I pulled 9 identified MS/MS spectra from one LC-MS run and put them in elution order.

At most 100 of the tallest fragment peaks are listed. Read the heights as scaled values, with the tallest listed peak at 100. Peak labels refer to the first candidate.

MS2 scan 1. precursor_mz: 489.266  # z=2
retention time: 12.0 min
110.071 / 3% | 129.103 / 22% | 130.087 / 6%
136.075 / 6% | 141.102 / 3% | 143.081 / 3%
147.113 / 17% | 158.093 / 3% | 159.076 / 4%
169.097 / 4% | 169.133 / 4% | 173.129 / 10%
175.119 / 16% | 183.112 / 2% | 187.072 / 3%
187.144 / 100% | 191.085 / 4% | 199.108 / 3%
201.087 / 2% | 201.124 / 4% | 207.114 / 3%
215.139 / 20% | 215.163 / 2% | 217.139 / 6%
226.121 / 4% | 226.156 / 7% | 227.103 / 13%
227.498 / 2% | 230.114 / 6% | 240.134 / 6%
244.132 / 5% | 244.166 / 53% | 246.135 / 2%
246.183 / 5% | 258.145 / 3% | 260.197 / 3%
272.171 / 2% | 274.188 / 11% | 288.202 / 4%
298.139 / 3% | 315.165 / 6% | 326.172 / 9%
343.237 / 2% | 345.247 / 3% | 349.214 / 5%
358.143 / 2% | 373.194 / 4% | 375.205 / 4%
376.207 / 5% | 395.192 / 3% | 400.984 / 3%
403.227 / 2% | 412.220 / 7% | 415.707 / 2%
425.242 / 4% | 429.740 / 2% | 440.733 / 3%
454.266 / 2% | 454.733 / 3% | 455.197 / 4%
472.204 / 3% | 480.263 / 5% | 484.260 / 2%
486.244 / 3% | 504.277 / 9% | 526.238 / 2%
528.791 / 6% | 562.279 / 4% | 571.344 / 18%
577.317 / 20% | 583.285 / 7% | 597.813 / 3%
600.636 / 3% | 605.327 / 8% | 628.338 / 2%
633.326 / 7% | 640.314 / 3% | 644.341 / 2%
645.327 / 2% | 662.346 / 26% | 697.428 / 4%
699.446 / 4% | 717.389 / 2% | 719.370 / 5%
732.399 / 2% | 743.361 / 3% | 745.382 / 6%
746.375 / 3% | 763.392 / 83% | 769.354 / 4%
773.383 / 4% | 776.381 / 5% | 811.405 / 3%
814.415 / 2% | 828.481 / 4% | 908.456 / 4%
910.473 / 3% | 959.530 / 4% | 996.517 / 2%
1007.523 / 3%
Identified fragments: 158.093 is y1-NH3 | 159.076 is internal TG | 175.119 is y1 | 187.144 is a2 | 215.139 is b2 | 244.132 is y4-NH3^2+ | 274.188 is y2 | 373.194 is y7-H2O^2+ | 403.227 is y3 | 429.740 is y8-H2O^2+ | 480.263 is p-H2O^2+ | 504.277 is y4 | 605.327 is y5 | 644.341 is y6-H2O | 645.327 is y6-NH3 | 662.346 is y6 | 745.382 is y7-H2O | 746.375 is y7-NH3 | 763.392 is y7
Top hit: TLTGTTEVR
Estimated confidence: 99%
Explained intensity: 42%; Cleavages seen: 7 of 8; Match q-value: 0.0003; Taxon: Bos taurus
Probably co-isolated: KDAPPMEKPEVVK (3+), giving 147.113 is y1 | 246.183 is y2 | 315.165 is b3 | 345.247 is y3 | 412.220 is b4 | 571.344 is y5 | 640.314 is b6 | 769.354 is b7 | 828.481 is y7

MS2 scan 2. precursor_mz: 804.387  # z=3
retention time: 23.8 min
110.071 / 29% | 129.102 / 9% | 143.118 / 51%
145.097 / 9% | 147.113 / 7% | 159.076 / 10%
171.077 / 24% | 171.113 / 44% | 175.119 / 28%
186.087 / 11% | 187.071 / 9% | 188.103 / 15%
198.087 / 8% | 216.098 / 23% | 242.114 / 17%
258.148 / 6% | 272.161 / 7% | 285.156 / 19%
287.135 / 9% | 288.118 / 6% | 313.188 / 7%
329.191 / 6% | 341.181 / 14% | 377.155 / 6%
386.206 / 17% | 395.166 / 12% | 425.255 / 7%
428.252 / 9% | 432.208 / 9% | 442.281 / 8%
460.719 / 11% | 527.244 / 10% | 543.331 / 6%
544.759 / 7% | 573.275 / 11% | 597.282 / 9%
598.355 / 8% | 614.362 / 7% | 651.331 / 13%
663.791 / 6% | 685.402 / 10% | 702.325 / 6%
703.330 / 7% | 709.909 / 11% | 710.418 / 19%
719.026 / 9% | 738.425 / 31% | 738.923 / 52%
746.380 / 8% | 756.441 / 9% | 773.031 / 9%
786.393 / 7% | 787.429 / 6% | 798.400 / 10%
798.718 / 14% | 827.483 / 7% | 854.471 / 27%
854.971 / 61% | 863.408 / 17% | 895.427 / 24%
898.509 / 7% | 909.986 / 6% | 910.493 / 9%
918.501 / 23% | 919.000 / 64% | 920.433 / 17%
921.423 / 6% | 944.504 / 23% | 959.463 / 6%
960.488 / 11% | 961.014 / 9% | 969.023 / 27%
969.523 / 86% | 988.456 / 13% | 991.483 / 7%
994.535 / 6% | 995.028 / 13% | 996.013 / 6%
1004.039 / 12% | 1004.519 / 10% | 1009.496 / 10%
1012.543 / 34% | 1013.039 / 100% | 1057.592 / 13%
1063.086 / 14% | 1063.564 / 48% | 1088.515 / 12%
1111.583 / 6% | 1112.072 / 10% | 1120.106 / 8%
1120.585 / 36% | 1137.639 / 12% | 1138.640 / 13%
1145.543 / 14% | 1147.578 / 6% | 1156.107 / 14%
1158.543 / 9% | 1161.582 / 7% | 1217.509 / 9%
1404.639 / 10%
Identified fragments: 110.071 is immonium H | 129.102 is y1-H2O | 147.113 is y1 | 198.087 is b3^2+ | 258.148 is y2-H2O | 377.155 is b3-H2O | 386.206 is y3-H2O | 395.166 is b3 | 798.400 is p-H2O^3+ | 798.718 is p-NH3^3+ | 944.504 is y8 | 959.463 is y16^2+ | 1057.592 is y9 | 1217.509 is b10
Top hit: EQHVEHQEAEHLGLQLEQEK
Estimated confidence: 90%
Explained intensity: 11%; Cleavages seen: 6 of 19; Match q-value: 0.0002; Taxon: Bos taurus

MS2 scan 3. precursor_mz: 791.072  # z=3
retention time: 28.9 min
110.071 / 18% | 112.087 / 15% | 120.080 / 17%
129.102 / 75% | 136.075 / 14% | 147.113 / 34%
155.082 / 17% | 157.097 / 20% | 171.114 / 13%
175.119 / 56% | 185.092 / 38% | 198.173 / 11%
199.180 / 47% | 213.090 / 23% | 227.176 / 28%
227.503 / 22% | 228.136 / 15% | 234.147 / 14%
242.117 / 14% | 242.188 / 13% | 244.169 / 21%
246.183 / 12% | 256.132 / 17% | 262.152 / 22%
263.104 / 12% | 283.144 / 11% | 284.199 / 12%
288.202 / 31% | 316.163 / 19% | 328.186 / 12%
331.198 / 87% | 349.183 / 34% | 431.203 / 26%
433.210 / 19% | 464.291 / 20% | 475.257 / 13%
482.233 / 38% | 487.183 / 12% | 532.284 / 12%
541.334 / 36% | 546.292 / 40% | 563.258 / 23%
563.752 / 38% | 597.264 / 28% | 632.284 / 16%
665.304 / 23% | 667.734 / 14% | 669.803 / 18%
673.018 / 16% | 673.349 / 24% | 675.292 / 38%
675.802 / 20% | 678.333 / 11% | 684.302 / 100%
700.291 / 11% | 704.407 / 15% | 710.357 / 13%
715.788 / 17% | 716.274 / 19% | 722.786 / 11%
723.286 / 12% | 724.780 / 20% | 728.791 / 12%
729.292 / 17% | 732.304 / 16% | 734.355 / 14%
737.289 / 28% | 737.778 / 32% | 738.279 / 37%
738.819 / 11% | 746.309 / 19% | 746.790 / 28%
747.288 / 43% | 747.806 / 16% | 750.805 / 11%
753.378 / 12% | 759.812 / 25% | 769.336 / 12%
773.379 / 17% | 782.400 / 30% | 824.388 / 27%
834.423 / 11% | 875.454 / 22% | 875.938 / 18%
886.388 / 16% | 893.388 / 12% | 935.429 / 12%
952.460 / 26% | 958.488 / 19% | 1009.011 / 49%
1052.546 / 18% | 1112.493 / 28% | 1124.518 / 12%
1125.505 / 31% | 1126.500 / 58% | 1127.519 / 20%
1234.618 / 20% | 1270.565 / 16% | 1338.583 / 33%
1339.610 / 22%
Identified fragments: 110.071 is immonium H | 129.102 is y1-H2O | 136.075 is immonium Y | 147.113 is y1 | 157.097 is y3-H2O^2+ | 171.114 is b2 | 234.147 is y2 | 331.198 is y3 | 541.334 is y5 | 704.407 is y6 | 753.378 is y22^3+ | 834.423 is b17^2+ | 875.454 is y16^2+ | 1009.011 is y19^2+ | 1052.546 is y20^2+ | 1234.618 is y12
Top hit: LGPSPAVHLQHSEGDAAYPLPSK
Estimated confidence: 90%
Explained intensity: 19%; Cleavages seen: 11 of 22; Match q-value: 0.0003; Taxon: Bos taurus

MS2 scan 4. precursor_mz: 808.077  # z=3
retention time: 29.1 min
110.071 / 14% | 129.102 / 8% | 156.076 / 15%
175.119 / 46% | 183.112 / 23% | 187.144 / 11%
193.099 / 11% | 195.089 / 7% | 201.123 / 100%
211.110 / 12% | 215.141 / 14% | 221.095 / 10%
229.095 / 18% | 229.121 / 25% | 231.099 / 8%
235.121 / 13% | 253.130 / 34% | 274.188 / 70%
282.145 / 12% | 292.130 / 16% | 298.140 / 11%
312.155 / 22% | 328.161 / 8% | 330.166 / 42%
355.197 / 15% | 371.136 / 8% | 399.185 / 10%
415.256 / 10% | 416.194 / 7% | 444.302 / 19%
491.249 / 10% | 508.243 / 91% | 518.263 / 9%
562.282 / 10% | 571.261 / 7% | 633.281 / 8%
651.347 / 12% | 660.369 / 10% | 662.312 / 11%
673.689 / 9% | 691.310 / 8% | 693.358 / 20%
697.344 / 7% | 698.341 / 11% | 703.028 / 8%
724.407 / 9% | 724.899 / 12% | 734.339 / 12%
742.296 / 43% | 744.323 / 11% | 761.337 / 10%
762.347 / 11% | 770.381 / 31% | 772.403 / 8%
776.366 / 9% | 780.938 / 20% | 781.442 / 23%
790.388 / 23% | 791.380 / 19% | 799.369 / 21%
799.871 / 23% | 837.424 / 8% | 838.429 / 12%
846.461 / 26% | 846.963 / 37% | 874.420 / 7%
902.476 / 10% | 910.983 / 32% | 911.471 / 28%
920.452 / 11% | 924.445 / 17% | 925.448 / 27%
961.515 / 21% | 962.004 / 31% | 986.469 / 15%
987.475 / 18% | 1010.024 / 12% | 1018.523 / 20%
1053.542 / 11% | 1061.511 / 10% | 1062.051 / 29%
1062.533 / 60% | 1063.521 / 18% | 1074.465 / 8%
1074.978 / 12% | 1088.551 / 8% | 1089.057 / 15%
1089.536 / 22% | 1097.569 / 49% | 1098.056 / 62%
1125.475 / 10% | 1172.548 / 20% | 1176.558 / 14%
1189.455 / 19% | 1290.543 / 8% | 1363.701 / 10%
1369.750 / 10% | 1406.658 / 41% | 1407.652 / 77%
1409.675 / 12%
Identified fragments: 175.119 is y1 | 201.123 is a2 | 211.110 is b2-H2O | 229.121 is b2 | 282.145 is b3-H2O | 312.155 is internal ITD-H2O | 330.166 is internal ITD | 444.302 is y3 | 660.369 is y5 | 724.407 is y12^2+ | 780.938 is y13^2+ | 781.442 is y13^2+ isotope | 846.461 is y14^2+ | 846.963 is y14^2+ isotope | 902.476 is y15-NH3^2+ | 910.983 is y15^2+ | 961.515 is y16^2+ | 1010.024 is y17-NH3^2+ | 1018.523 is y17^2+ | 1053.542 is y18-NH3^2+ | 1062.051 is y18^2+ | 1088.551 is y19-H2O^2+ | 1089.057 is y19-NH3^2+ | 1097.569 is y19^2+
Top hit: EVASNTEMIQTSKTEITDLRR
Estimated confidence: 99%
Explained intensity: 31%; Cleavages seen: 11 of 20; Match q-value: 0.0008; Taxon: Bos taurus

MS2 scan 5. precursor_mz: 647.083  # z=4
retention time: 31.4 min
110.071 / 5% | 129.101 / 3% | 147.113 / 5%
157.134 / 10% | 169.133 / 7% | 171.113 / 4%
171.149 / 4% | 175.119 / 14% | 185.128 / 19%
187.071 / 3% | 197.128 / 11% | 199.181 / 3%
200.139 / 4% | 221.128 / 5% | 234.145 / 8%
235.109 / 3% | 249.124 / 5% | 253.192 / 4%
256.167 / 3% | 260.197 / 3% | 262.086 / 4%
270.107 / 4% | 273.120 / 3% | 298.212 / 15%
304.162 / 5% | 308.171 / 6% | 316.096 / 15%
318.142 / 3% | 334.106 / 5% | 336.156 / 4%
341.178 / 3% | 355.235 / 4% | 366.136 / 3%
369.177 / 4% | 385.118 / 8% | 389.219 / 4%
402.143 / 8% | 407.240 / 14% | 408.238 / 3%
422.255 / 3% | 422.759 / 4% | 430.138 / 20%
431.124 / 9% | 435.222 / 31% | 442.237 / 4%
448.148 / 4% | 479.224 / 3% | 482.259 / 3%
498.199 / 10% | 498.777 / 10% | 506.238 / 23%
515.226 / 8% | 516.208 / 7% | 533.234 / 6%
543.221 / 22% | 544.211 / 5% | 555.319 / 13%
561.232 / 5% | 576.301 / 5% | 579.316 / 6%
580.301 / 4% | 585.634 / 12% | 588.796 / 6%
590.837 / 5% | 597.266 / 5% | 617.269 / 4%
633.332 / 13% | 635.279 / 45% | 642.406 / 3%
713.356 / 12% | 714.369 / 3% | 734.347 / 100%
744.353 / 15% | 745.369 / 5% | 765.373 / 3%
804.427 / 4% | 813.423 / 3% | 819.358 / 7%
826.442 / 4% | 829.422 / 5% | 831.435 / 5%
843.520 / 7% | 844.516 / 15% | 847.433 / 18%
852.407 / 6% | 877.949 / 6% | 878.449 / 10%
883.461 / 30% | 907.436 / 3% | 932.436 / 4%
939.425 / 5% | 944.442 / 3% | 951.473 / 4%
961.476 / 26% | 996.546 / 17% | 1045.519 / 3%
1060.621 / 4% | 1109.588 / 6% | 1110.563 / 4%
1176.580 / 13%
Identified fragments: 110.071 is immonium H | 175.119 is y1 | 308.171 is b3 | 407.240 is b4 | 585.634 is y16^3+ | 588.796 is y10^2+ | 633.332 is b6 | 765.373 is y6 | 813.423 is b8-H2O | 829.422 is y15^2+ | 831.435 is b8 | 852.407 is y7 | 877.949 is y16^2+ | 878.449 is y16^2+ isotope | 951.473 is y8 | 1176.580 is y10
Top hit: HGLVPEPTPPGDVLPQVSSQHTHR
Estimated confidence: 90%
Explained intensity: 14%; Cleavages seen: 10 of 23; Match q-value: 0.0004; Taxon: Bos taurus
Probably co-isolated: LAILGIHNEVSK (2+), giving 147.113 is y1 | 185.128 is b2 | 234.145 is y2 | 298.212 is b3 | 576.301 is y5 | 713.356 is y6 | 826.442 is y7 | 883.461 is y8 | 996.546 is y9

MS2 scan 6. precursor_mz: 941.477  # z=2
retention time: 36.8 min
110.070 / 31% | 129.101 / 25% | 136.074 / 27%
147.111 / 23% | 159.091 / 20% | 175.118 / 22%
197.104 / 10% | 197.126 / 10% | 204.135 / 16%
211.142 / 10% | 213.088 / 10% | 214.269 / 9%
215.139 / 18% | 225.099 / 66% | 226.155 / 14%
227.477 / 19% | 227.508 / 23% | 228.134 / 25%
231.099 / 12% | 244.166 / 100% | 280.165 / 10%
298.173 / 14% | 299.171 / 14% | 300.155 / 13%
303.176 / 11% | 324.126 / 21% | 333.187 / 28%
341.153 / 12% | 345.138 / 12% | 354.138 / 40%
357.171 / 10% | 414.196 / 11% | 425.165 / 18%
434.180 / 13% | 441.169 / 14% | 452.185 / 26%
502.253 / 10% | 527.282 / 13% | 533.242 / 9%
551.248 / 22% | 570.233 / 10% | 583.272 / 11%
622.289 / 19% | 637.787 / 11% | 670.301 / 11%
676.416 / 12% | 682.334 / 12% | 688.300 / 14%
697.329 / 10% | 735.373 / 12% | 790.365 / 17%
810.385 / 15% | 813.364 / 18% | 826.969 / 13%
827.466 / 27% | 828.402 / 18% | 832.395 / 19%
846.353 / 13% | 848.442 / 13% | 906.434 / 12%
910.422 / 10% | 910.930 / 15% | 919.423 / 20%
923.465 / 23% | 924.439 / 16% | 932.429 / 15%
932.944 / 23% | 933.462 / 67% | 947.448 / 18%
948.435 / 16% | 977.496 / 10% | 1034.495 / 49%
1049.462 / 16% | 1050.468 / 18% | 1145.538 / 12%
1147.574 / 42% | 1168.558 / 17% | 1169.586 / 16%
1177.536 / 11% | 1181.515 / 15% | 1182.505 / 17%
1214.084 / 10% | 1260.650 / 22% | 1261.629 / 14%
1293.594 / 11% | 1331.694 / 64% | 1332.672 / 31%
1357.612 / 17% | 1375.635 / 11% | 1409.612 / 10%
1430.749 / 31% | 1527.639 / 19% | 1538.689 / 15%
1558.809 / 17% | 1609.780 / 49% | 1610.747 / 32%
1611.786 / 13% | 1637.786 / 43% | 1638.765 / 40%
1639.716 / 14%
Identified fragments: 110.070 is immonium H | 175.118 is y1 | 299.171 is internal QVA | 303.176 is y2 | 324.126 is b3 | 357.171 is internal VEQ | 434.180 is b4-H2O | 452.185 is b4 | 533.242 is b5-H2O | 551.248 is b5 | 622.289 is b6 | 735.373 is b7 | 848.442 is y15^2+ | 932.944 is p-NH3^2+ | 947.448 is y8 | 1034.495 is y9 | 1147.574 is y10 | 1260.650 is y11 | 1331.694 is y12 | 1430.749 is y13 | 1558.809 is y14
Top hit: EGHQVALLSGEMVVEQR
Estimated confidence: 99%
Explained intensity: 24%; Cleavages seen: 10 of 16; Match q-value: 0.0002

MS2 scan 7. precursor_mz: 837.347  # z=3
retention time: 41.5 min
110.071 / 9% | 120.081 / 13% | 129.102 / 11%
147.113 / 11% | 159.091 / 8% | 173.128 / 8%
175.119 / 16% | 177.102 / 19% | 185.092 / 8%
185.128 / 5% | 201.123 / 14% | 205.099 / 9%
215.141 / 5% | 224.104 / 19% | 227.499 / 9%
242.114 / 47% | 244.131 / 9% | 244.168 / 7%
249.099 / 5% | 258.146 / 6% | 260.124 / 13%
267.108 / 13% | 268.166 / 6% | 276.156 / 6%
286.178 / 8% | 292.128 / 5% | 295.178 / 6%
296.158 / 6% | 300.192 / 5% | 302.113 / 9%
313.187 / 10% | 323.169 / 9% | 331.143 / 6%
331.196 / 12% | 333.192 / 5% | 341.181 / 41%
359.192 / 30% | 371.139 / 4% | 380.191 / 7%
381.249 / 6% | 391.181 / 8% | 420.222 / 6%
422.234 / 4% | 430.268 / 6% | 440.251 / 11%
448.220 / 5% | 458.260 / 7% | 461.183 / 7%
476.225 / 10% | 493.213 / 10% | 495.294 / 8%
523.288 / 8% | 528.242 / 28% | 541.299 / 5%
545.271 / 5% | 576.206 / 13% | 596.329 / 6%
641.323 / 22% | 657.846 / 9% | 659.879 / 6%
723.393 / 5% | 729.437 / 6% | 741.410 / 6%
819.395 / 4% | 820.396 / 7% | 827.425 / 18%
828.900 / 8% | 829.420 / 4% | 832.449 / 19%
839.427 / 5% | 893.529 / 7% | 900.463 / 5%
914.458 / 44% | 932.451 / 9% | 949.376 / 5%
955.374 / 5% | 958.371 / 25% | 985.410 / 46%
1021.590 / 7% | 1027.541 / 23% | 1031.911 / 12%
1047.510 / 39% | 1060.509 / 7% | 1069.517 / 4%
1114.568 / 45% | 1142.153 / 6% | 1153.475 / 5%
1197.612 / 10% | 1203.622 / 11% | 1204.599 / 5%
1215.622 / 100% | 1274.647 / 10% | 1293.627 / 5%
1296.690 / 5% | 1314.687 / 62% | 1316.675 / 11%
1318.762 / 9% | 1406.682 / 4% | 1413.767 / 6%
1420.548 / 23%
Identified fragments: 110.071 is immonium H | 120.081 is immonium F | 159.091 is immonium W | 175.119 is y1 | 177.102 is a2 | 205.099 is b2 | 292.128 is b3 | 331.143 is b4-H2O | 420.222 is a5 | 448.220 is b5 | 476.225 is y3 | 949.376 is y15-H2O^2+ | 955.374 is y7 | 958.371 is y15^2+ | 1031.911 is y16^2+ | 1153.475 is y19^2+ | 1420.548 is y11
Top hit: GFSGVFPTC(cam)HPC(cam)HAC(cam)FGDWDR
Estimated confidence: 90%
Explained intensity: 14%; Cleavages seen: 8 of 20; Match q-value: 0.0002; Taxon: Bos taurus
Probably co-isolated: GTTVVTSLSSVLHDEK (2+), giving 147.113 is y1 | 260.124 is b3 | 276.156 is y2 | 359.192 is b4 | 391.181 is y3 | 458.260 is b5 | 528.242 is y4 | 641.323 is y5 | 827.425 is y7 | 914.458 is y8 | 1027.541 is y9 | 1114.568 is y10 | 1215.622 is y11 | 1314.687 is y12 | 1413.767 is y13

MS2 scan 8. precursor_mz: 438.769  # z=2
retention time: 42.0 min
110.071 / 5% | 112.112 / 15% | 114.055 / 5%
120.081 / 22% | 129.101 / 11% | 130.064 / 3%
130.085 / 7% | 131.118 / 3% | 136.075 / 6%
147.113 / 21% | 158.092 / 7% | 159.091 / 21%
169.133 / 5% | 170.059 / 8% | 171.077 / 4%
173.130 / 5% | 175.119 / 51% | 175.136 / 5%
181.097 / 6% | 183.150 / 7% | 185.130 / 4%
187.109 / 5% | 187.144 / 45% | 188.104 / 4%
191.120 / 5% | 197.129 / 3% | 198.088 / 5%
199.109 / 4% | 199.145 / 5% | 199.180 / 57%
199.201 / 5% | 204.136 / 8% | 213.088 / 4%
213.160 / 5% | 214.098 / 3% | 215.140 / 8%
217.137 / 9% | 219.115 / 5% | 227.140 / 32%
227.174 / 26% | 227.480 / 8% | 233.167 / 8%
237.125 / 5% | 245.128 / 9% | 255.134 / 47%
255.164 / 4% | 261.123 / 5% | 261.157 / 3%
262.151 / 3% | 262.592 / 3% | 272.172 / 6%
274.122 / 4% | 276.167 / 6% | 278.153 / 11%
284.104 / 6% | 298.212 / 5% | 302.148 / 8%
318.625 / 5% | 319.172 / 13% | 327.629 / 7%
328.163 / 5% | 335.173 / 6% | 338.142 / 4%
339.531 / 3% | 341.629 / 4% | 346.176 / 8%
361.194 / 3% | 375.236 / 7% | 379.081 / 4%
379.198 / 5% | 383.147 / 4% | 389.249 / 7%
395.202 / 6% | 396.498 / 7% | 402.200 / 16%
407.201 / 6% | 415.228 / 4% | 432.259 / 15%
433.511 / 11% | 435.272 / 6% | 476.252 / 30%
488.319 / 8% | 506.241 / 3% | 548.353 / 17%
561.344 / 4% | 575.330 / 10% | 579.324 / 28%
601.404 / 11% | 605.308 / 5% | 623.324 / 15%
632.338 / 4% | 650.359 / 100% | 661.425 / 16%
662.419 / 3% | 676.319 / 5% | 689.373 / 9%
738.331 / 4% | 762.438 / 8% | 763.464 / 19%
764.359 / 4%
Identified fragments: 120.081 is immonium F | 158.092 is y1-NH3 | 175.119 is y1 | 199.180 is a2 | 227.174 is b2 | 262.151 is y2 | 298.212 is b3 | 302.148 is y3-NH3 | 319.172 is y3 | 415.228 is y4-NH3 | 432.259 is y4 | 579.324 is y5 | 650.359 is y6
Top hit: LLAFLGSR
Estimated confidence: 99%
Explained intensity: 32%; Cleavages seen: 6 of 7; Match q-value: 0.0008; Taxon: Bos taurus

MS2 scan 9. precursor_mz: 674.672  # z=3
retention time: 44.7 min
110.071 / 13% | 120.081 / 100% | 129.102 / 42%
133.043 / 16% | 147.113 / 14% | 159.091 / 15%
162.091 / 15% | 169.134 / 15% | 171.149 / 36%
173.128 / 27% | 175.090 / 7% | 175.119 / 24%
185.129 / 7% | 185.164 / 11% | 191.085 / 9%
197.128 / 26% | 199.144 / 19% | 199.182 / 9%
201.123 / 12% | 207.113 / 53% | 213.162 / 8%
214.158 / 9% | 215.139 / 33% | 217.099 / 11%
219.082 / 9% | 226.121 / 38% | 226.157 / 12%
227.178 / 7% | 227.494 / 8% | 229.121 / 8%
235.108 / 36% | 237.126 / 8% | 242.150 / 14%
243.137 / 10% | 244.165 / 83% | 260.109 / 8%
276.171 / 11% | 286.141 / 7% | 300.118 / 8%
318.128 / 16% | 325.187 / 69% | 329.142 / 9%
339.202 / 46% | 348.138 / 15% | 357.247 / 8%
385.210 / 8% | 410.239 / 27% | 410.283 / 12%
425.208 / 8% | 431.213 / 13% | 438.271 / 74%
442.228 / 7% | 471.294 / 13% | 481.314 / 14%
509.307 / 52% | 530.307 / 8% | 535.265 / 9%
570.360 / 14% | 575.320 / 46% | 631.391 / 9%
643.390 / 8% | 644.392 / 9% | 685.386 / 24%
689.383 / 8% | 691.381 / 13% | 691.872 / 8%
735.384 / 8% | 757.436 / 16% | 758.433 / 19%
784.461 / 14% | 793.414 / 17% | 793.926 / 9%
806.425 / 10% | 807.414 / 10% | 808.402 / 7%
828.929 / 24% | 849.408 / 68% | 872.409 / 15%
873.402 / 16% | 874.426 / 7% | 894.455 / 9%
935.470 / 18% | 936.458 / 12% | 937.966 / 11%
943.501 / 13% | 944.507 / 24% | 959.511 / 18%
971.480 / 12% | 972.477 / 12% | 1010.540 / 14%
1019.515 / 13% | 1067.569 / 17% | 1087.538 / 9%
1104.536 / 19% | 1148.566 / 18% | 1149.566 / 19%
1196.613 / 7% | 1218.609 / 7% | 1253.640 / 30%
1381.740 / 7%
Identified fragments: 120.081 is immonium F | 129.102 is y1-H2O | 147.113 is y1 | 207.113 is a2 | 217.099 is b2-H2O | 226.157 is y2-H2O | 235.108 is b2 | 244.165 is y2 | 325.187 is internal NLP | 348.138 is b3-H2O | 357.247 is y3 | 442.228 is internal DVNL | 471.294 is y4 | 570.360 is y5 | 685.386 is y6 | 691.381 is y13^2+ | 784.461 is y7 | 793.414 is y15^2+ | 828.929 is y16^2+ | 894.455 is y17^2+ | 937.966 is y18^2+ | 1010.540 is y9 | 1067.569 is y10 | 1196.613 is y11 | 1253.640 is y12 | 1381.740 is y13
Top hit: FSMAGFKGEGPEVDVNLPK
Estimated confidence: 99%
Explained intensity: 36%; Cleavages seen: 16 of 18; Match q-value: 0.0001; Taxon: Bos taurus

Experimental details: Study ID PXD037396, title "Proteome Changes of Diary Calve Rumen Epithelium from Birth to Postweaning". The material is from Bos taurus. The proteins had been digested by trypsin. Fragmentation was carried out by HCD, with Q Exactive HF as the instrument.